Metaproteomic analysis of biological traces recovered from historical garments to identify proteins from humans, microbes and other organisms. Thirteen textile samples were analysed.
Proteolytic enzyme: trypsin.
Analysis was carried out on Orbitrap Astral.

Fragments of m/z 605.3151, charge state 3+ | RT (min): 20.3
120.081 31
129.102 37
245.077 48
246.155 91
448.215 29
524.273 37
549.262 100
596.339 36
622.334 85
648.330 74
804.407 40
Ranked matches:
1) EDLNVPVKDGVVTSDAR, probability 99%
Modified residues: none | Formula: C76H128N22O29 | Theoretical neutral mass: 1812.9218 Da | Precursor mass error: +0.9 ppm | Bond coverage: 7 of 16 | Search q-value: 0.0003 | Observed mass: 1812.923 Da | Order taken from the database: E1-D2, L3-V5, P6-V7, K8-V11, S14-D15, A16-R17
Matched peaks: 245.08 -> b2, 246.16 -> y2, 448.22 -> y4, 524.27 -> y10++, 549.26 -> y5, 596.34 -> int. PVKDGV, 622.33 -> y12++, 648.33 -> y6